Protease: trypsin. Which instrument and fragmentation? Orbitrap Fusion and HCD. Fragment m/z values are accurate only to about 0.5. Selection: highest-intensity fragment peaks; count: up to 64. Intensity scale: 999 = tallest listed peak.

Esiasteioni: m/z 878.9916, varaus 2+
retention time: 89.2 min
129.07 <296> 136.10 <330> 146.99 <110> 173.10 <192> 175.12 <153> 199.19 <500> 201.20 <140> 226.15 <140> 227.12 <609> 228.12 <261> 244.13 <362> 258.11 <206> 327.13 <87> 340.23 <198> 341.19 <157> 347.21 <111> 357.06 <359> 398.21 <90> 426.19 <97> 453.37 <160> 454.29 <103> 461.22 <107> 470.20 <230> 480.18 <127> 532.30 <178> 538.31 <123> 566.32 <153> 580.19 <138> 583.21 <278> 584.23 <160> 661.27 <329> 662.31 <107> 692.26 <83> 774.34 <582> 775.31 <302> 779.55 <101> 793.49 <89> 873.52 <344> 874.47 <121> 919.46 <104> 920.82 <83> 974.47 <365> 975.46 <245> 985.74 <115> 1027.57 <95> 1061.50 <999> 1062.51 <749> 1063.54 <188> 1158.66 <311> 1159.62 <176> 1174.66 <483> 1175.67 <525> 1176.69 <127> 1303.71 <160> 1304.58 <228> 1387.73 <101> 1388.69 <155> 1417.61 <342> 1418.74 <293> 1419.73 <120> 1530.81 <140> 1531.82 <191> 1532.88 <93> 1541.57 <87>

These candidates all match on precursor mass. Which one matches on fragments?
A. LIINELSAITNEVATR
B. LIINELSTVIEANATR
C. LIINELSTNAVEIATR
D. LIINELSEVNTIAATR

It is B, LIINELSTVIEANATR.

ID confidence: 0.99
Fragment assignments:
mz,ion
1061.50,y10
1062.51,y10+i
227.12,b2
774.34,y7
199.19,a2
1174.66,y11
974.47,y9
873.52,y8
1417.61,y13
661.27,y6
775.31,y7+i
1418.74,y13+i
583.21,b5
975.46,y9+i
258.11,y2-18
340.23,b3
532.30,y5
1303.71,y12
566.32,b5-17
175.12,y1
1530.81,y14
874.47,y8+i
347.21,y3
662.31,y6+i
461.22,y4
454.29,b4
426.19,a4